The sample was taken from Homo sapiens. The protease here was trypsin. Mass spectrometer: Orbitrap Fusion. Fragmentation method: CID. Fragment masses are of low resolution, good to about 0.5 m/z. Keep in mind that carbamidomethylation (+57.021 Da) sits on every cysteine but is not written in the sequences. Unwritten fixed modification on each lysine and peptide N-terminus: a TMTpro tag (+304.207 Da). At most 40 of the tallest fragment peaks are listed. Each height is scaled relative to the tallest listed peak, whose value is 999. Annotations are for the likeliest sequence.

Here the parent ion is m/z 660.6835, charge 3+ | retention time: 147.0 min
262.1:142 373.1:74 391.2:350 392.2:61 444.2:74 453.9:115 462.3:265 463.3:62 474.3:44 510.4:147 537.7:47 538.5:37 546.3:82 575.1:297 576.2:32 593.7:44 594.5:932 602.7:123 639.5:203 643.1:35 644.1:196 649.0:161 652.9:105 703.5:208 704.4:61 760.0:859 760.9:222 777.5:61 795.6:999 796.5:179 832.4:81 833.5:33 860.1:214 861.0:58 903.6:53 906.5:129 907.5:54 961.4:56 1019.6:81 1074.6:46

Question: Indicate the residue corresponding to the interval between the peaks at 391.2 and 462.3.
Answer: Gap of 71.1 observed, consistent with residue mass 71.0 for alanine (A).

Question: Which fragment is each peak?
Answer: 262.1 (y(2)); 391.2 (y(3)); 462.3 (y(4)); 832.4 (y(7)); 961.4 (y(8)); 1074.6 (y(9)); 537.7 (y(9)(2+)); 602.7 (y(10)(2+)); 777.5 (b(4)); 906.5 (b(5)); 453.9 (b(5)(2+)); 1019.6 (b(6)); 510.4 (b(6)(2+)); 575.1 (b(7)(2+)); 639.5 (b(8)(2+)); 760.0 (b(10)(2+)); 795.6 (b(11)(2+)); 860.1 (b(12)(2+)); 903.6 (b(13)(2+)); 373.1 (y(3)-H2O); 444.2 (y(4)-H2O); 703.5 (b(9)(2+) or y(6)); 463.3 (y(4) isotope); 833.5 (y(7) isotope); 907.5 (b(5) isotope)

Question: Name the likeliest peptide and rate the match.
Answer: DMLLELEEQLAESR (almost certain, 99%)

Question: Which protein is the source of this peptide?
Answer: Leucine-rich repeat flightless-interacting protein 1 (LRRFIP1, Q32MZ4), residues 197 to 210.

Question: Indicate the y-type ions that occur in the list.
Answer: y2, y3, y4, y7, y8, y9 and y10.